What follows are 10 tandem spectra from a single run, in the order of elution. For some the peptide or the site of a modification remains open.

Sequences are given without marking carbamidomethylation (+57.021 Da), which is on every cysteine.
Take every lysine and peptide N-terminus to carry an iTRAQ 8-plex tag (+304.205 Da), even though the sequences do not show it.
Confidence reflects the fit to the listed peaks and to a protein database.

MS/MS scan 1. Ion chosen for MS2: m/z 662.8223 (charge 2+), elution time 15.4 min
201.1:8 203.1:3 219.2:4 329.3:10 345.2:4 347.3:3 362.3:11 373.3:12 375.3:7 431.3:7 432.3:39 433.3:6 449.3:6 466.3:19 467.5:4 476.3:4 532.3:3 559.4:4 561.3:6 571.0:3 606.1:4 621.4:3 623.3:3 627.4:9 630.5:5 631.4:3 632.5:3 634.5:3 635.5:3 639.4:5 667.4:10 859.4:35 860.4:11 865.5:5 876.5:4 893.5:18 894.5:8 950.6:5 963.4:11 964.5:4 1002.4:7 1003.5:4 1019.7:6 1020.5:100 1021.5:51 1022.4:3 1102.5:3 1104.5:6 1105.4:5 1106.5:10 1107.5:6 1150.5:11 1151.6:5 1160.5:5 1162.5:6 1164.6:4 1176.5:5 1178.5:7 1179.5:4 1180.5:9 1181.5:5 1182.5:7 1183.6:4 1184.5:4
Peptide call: GSW[Dioxidation]PEGAER
Probability correct: 90%
Peak labels: y3+ 375.3, y4+ 432.3, y5+ 561.3, y7+ 876.5, y8+ 963.4, b1+ 362.3, b2+ 449.3, b3+ 667.4, b5+ 893.5, b6+ 950.6, b8+ 1150.5, y7-NH3+ 859.4, b2-H2O+ 431.3, a3+ 639.4, a5+ 865.5, y4+ isotope 433.3, y7-NH3+ isotope 860.4, b5+ isotope 894.5, y8+ isotope 964.5, b8+ isotope 1151.6

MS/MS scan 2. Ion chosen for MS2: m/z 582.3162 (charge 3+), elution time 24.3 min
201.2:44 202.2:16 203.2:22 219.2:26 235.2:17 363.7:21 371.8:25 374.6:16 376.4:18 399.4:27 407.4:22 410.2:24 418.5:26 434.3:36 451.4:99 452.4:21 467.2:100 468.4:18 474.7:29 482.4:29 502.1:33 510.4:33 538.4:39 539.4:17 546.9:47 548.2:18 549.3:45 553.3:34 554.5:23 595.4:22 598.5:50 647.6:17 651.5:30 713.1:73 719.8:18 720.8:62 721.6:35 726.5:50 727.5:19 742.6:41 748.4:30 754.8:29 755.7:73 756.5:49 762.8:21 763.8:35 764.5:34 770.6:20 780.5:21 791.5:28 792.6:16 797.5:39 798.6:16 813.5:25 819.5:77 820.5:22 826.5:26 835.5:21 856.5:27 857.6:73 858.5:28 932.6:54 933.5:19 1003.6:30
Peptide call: AENEALAM[Dioxidation]QK
Probability correct: 90%
Peak labels: y1+ 451.4, y3+ 742.6, y3++ 371.8, y4+ 813.5, y4++ 407.4, b1+ 376.4, b4+ 748.4, b5+ 819.5, b6+ 932.6, b6++ 467.2, b7+ 1003.6, b7++ 502.1, y1+ isotope 452.4, b5+ isotope 820.5, b6+ isotope 933.5

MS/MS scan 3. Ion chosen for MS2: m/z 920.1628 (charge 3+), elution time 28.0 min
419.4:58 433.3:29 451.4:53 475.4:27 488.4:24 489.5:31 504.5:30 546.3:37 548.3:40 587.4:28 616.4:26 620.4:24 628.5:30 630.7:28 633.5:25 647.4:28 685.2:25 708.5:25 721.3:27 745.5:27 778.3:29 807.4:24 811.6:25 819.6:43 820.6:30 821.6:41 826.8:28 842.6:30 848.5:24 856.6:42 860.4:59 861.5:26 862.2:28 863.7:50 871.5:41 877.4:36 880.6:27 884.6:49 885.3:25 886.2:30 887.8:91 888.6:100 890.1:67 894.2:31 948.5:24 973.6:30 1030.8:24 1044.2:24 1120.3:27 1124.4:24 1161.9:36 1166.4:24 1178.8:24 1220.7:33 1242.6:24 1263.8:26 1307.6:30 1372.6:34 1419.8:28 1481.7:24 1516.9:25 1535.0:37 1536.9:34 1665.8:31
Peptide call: AMNLDVLLTPM[Dioxidation]LGPALDLNTPGR
Probability correct: 20%
Not ruled out: AM[Dioxidation]NLDVLLTPMLGPALDLNTPGR (10%); none of these (70%)
Peak labels under the best match: y8+ 885.3, b6+ 948.5

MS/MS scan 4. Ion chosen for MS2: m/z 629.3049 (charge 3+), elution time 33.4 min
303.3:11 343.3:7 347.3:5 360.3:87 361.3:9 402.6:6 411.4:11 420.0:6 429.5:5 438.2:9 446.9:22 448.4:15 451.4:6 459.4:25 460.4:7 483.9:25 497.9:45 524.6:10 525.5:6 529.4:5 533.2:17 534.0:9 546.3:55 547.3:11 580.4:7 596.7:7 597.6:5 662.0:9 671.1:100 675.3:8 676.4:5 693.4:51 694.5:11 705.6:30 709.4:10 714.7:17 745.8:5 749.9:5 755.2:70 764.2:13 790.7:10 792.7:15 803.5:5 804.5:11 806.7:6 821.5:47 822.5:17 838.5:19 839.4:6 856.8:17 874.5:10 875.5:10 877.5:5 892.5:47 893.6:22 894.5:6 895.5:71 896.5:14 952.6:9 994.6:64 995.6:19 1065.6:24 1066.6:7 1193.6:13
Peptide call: GW[Dioxidation]EEGVAQM[Oxidation]SVGQR
Probability correct: 85%
Not ruled out: none of these (15%)
Peak labels: y2+ 303.3, y3+ 360.3, y4+ 459.4, y5+ 546.3, y6+ 693.4, y6++ 347.3, y7+ 821.5, y7++ 411.4, y8+ 892.5, y8++ 446.9, b2+ 580.4, b3+ 709.4, b4+ 838.5, b5+ 895.5, b6+ 994.6, b6++ 497.9, b7+ 1065.6, b7++ 533.2, b8+ 1193.6, b9++ 671.1, b10++ 714.7, b11++ 764.2, b12++ 792.7, b13++ 856.8, y3-NH3+ 343.3, y5-NH3+ 529.4, y6-H2O+ 675.3, y7-H2O+ 803.5, y7-NH3+ 804.5, y8-H2O+ 874.5, y8-NH3+ 875.5, b5-H2O+ 877.5, b9-H2O++ 662.0, b10-H2O++ 705.6, b11-H2O++ 755.2, b7-H2O++ or y10++ 524.6, y3+ isotope 361.3, y4+ isotope 460.4, y5+ isotope 547.3, y6+ isotope 694.5, y7+ isotope 822.5, b4+ isotope 839.4, y8+ isotope 893.6, b5+ isotope 896.5, b6+ isotope 995.6, b7+ isotope 1066.6

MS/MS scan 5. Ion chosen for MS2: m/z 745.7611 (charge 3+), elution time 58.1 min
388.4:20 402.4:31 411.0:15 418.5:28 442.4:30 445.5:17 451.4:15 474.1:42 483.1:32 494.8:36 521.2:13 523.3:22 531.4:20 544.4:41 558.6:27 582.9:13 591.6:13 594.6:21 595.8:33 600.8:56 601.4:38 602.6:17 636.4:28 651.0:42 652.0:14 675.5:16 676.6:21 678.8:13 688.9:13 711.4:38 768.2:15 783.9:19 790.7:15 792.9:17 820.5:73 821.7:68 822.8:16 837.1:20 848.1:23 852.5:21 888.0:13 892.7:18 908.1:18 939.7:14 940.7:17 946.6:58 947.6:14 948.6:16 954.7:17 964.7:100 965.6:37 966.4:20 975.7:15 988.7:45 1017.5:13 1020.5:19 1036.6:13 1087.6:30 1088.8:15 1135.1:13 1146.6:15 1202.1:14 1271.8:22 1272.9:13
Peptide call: LLAEQEVLAPQVVLAHGGS
Probability correct: 80%
Not ruled out: none of these (20%)
Peak labels: y10+ 964.7, y10++ 483.1, y14++ 688.9, b1+ 418.5, b2+ 531.4, b6+ 988.7, b7+ 1087.6, b9+ 1271.8, b9++ 636.4, b13++ 848.1, y6-H2O+ 523.3, y10+ isotope 965.6, b7+ isotope 1088.8, b9+ isotope 1272.9

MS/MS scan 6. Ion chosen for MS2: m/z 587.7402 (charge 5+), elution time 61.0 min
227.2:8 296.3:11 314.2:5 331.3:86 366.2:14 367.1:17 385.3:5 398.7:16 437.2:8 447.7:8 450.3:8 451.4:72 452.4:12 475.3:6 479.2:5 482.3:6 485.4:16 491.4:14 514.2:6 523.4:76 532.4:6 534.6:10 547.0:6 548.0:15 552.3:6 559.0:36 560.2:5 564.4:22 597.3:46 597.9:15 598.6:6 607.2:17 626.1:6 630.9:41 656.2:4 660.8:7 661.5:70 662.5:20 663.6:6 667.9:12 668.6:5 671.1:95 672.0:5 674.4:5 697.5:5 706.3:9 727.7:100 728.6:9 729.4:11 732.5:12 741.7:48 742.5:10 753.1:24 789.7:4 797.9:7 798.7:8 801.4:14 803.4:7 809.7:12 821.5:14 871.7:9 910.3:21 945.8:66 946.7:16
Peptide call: KEDLVFIFW[Dioxidation]APESAPLK
Probability correct: 90%
Peak labels: y1+ 451.4, y2+ 564.4, y3+ 661.5, y3++ 331.3, y4+ 732.5, y7++ 523.4, y8++ 559.0, y9++ 667.9, y10++ 741.7, y11++ 797.9, y12++ 871.7, b3++ 491.4, b4++ 548.0, b5++ 597.3, b6++ 671.1, b7++ 727.7, b8++ 801.4, b9++ 910.3, b10++ 945.8, y1+ isotope 452.4, y3+ isotope 662.5

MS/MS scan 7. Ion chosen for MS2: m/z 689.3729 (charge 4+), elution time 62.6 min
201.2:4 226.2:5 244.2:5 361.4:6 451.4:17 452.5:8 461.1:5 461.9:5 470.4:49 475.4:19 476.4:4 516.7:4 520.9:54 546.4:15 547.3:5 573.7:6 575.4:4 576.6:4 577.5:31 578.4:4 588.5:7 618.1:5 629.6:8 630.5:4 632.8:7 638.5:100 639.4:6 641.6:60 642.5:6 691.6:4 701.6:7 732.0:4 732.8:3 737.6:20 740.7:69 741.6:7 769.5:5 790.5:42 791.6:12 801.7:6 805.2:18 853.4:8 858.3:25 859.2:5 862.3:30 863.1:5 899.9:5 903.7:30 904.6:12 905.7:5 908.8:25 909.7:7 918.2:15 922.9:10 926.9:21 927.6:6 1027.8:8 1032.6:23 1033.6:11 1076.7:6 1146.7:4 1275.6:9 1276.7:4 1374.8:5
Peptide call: GLAEDIENEVVQITW[Dioxidation]NRK
Probability correct: 85%
Not ruled out: none of these (15%)
Peak labels: y1+ 451.4, y3++ 361.4, y4++ 470.4, y5++ 520.9, y6++ 577.5, y7++ 641.6, y9++ 740.7, y10++ 805.2, y11++ 862.3, y12++ 926.9, b2+ 475.4, b3+ 546.4, b5+ 790.5, b6+ 903.7, b7+ 1032.6, b8+ 1146.7, b9+ 1275.6, b9++ 638.5, b10+ 1374.8, b11++ 737.6, b12++ 801.7, b13++ 858.3, b14++ 908.8, b2+ isotope 476.4, b3+ isotope 547.3, b5+ isotope 791.6, b6+ isotope 904.6, b7+ isotope 1033.6, b9+ isotope 1276.7

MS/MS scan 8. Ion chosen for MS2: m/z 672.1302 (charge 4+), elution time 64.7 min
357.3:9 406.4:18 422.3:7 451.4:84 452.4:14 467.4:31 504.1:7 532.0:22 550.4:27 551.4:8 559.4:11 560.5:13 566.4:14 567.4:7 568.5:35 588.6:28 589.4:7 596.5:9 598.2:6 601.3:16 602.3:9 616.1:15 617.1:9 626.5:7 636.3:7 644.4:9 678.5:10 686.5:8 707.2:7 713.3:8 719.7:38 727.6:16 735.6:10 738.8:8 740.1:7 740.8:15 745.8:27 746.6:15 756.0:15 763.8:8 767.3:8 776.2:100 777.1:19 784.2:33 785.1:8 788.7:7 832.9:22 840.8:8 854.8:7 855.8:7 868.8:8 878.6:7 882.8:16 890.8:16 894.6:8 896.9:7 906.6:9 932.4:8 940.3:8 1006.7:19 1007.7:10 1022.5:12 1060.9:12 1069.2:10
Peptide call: TPLFDQIIDM[Dioxidation]LRVEQVK
Probability correct: 85%
Not ruled out: none of these (15%)
Peak labels: y1+ 451.4, y2+ 550.4, y3+ 678.5, y5+ 906.6, y6++ 532.0, y9++ 727.6, y10++ 784.2, y11++ 840.8, b1+ 406.4, b5+ 878.6, b6+ 1006.7, b10++ 756.0, b12++ 890.8, b13++ 940.3, y7++ or a3+ 588.6, y1+ isotope 452.4, y2+ isotope 551.4, b6+ isotope 1007.7

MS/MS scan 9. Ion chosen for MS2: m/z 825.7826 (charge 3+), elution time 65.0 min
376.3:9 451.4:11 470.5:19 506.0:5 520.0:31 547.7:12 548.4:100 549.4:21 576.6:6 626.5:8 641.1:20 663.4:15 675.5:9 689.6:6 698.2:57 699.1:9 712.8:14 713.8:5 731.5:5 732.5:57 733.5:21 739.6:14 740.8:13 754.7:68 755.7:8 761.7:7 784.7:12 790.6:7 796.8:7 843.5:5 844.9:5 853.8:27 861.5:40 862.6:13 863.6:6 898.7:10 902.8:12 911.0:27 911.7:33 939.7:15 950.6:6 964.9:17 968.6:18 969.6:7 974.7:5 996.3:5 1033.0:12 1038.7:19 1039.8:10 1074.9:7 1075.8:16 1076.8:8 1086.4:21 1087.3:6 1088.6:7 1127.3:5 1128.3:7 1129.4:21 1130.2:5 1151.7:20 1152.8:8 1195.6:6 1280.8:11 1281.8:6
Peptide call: unknown

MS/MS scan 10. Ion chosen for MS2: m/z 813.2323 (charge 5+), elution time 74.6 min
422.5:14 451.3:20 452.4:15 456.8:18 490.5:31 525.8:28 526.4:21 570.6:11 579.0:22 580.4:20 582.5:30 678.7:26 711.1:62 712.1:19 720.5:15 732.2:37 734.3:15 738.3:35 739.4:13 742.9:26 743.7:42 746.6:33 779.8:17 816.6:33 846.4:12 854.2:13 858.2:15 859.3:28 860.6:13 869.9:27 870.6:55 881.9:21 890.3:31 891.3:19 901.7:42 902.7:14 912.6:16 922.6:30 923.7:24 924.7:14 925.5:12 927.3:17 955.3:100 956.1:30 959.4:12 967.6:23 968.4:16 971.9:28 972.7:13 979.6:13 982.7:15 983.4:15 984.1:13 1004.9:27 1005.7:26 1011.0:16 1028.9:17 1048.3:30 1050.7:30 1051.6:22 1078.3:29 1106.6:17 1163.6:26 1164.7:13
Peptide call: FQSAAIGALQEASEAYLVGLFEDTNLCAIH[Oxidation]AK
Probability correct: 35%
Not ruled out: none of these (65%)
Peak labels: y1+ 451.3, y5+ 859.3, b2+ 580.4, b4+ 738.3, b6+ 922.6, b7+ 979.6, b8+ 1050.7, b9+ 1163.6, b4+ isotope 739.4, b8+ isotope 1051.6, b9+ isotope 1164.7

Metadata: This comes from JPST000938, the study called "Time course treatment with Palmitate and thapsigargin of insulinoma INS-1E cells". organism=Rattus rattus. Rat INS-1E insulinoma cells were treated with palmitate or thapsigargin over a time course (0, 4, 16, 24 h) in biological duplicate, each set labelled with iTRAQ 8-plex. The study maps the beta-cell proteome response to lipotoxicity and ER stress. The peptides result from digestion with trypsin. These are CID spectra acquired on LTQ Orbitrap Velos. MS2 resolution: low (0.5 m/z tolerance).